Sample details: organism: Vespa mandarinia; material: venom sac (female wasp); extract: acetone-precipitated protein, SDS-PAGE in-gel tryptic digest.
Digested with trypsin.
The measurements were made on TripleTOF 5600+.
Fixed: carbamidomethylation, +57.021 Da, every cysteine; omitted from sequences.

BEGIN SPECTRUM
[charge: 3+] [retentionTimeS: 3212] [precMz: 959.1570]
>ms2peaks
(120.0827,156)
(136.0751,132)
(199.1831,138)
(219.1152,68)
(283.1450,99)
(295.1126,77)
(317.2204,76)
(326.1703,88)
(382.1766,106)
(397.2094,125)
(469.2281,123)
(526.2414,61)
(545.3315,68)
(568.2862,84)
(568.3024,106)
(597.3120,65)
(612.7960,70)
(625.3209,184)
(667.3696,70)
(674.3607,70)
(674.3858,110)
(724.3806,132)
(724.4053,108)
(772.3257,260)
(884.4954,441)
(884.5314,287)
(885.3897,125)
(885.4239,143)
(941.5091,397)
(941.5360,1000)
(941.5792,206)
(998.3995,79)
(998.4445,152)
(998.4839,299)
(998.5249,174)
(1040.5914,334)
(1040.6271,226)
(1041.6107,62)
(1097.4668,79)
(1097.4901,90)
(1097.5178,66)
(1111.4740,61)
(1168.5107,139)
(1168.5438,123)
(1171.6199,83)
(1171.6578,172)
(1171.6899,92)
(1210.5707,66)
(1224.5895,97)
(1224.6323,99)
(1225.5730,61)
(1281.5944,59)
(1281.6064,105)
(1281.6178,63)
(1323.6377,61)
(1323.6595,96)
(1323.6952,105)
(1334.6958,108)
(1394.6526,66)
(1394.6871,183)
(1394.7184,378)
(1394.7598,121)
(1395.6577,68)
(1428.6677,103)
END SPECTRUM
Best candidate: ILAGDYDHLPEVAFYMVGPIEEVVAK [99%]
Modifications: none
Elemental formula: C134H203N29O39S
Theoretical neutral mass: 2874.4514 Da
Error: -0.8 ppm
Explained intensity: 44%
Backbone bonds with an ion: 13 of 25
Observed mass: 2874.449 Da
Residues the ladder does not order: I1-H8, P10-E11, P19-I20, E22-V23, V24-K26
Annotated peaks:
immonium F	120.08
immonium Y	136.08
a2	199.18
y3	317.22
internal PEV	326.17
internal AFY	382.18
internal PEVA	397.21
internal PIEE	469.23
y5	545.33
b11^2	612.80
internal PIEEVV	667.37
y6	674.36
y8	884.50
b8	885.42
y9	941.54
b9	998.48
y10	1040.59
y11	1171.66
b11	1224.59
b12	1323.66
y12	1334.70
b13	1394.69